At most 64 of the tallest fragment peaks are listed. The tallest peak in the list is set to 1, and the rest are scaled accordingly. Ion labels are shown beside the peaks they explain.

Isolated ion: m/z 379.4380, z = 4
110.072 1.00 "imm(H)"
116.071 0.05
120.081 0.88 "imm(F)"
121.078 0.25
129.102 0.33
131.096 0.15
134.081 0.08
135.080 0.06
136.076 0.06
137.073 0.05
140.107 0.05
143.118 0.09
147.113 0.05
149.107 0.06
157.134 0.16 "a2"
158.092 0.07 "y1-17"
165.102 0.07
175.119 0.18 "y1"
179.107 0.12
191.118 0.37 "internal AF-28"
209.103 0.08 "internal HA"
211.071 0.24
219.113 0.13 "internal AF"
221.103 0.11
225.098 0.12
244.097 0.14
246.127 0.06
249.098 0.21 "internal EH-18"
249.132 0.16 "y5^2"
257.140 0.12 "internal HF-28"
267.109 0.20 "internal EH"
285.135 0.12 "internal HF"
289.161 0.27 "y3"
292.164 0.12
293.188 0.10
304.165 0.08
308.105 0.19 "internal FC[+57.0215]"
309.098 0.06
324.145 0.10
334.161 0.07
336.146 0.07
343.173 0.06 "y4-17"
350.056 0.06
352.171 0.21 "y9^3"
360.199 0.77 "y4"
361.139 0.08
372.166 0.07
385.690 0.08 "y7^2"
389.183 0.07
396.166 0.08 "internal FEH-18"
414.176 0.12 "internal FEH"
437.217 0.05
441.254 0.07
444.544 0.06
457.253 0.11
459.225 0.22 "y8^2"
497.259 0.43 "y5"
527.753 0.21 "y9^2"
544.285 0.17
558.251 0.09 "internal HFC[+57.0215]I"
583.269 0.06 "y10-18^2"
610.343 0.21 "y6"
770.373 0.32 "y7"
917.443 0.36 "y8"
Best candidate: LAFEHFC[+57.0215]IHAGGR
Probability correct: 99%
Formula: C68H99N21O17S; Calculated monoisotopic mass: 1513.7249 Da; Error: -1.3 ppm; Neutral mass: 1513.723 Da

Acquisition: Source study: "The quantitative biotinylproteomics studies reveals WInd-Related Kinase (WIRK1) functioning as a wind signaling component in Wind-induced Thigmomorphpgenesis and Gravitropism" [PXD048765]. Species of origin: Arabidopsis thaliana. Recorded for this sample: material: aerial parts; treatment: wind 4 m/s for 5 min; genotype: MKK1-TurboID transgenic. The experiment used Orbitrap Fusion Lumos as its mass spectrometer.